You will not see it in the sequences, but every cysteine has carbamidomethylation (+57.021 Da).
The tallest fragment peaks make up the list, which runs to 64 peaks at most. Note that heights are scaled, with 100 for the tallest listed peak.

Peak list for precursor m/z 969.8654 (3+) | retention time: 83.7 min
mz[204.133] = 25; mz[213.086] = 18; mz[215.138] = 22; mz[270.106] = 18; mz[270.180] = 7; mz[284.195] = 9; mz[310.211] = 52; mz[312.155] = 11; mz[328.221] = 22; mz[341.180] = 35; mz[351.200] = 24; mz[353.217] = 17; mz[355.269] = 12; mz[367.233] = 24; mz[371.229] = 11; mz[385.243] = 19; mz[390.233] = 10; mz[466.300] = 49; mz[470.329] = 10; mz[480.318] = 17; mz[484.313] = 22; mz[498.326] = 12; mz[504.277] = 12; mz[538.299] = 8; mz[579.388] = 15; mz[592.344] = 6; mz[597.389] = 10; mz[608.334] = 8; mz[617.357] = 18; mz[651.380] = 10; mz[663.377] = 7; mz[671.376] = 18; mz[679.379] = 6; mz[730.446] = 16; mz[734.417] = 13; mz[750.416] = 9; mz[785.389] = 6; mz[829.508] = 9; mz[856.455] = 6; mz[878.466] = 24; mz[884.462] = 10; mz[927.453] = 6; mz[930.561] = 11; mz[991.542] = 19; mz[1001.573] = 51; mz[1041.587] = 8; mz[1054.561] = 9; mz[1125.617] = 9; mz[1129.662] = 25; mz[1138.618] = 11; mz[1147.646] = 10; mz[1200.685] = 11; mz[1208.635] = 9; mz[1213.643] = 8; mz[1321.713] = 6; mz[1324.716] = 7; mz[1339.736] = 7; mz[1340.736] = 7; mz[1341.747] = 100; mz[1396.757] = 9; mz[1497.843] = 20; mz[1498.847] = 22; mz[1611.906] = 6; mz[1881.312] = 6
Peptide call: VVYGGATHVGIATLGPDVAAQTVIINGVSK (prob. 90%)
Chemical formula: C130H215N35O40; Calculated monoisotopic mass: 2906.5866 Da; Precursor error: -4.2 ppm; Share of listed intensity explained: 19%; Backbone bonds with an ion: 14 of 29; Protein: Aminotransferase (aspC, A0A0K2GBZ8); Location: 208-237; Protein's organism: Nitrospira moscoviensis; Observed mass: 2906.574 Da; Order not fixed by the main ion series: V1-H8, G10-I11, T13-L14, P16-V18, A20-Q21, G27-K30
Fragment ions:
  390.233 y4
  504.277 y5
  592.344 y12-NH3 2+
  617.357 y6
  730.446 y7
  785.389 b8
  829.508 y8
  884.462 b9
  930.561 y9
  1041.587 y10-NH3
  1054.561 b11
  1125.617 b12
  1129.662 y11
  1200.685 y12
  1208.635 b13-H2O
  1321.713 b14-H2O
  1339.736 b14
  1340.736 b14 isotope
  1396.757 b15

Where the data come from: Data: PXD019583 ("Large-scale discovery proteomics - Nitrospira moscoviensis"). Species: Nitrospira moscoviensis. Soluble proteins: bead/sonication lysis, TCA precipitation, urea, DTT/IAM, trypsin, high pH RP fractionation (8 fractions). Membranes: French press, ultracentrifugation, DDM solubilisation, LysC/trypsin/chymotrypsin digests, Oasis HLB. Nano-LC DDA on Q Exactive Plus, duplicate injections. Recorded for this sample: run type: fraction series; strain: M-1; genome: NZ_CP011801.1; material: cells; medium: NOB mineral salts medium with nitrite; setting: membrane bioreactor, steady state; extract: soluble protein fraction, high pH reversed-phase fractionated; fraction: high pH fraction 8. Digestion protease: trypsin.